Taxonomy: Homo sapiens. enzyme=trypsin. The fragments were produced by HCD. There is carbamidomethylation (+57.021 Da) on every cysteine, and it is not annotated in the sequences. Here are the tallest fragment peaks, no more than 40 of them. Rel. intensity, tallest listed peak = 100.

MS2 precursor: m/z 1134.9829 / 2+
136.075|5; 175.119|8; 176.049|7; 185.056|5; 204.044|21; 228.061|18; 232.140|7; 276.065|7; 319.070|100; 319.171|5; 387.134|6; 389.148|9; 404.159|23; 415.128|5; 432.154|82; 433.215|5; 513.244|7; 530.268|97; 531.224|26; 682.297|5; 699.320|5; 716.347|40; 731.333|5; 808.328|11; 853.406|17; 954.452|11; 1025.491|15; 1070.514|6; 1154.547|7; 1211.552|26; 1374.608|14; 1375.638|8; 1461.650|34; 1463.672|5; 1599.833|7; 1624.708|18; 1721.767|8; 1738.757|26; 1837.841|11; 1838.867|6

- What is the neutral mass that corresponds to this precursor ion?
  2267.951 Da, i.e. (m/z − 1.00728) × 2.

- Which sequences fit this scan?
  (carb)-CDLVNYSYGEATHWPNSGR 90%

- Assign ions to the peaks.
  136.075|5 immonium Y; 175.119|8 y_1+; 176.049|7 a_1+; 185.056|5 none; 204.044|21 b_1+; 228.061|18 none; 232.140|7 y_2+; 276.065|7 none; 319.070|100 b_2+; 319.171|5 y_3+; 387.134|6 none; 389.148|9 none; 404.159|23 a_3+; 415.128|5 none; 432.154|82 b_3+; 433.215|5 y_4+; 513.244|7 y_9++; 530.268|97 y_5+; 531.224|26 b_4+; 682.297|5 none; 699.320|5 y_6-NH3+; 716.347|40 y_6+; 731.333|5 y_13++; 808.328|11 b_6+; 853.406|17 y_7+; 954.452|11 y_8+; 1025.491|15 y_9+; 1070.514|6 none; 1154.547|7 none; 1211.552|26 y_11+; 1374.608|14 y_12+; 1375.638|8 none; 1461.650|34 y_13+; 1463.672|5 none; 1599.833|7 none; 1624.708|18 y_14+; 1721.767|8 none; 1738.757|26 y_15+; 1837.841|11 none; 1838.867|6 none

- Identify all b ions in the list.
  b1, b2, b3, b4 and b6.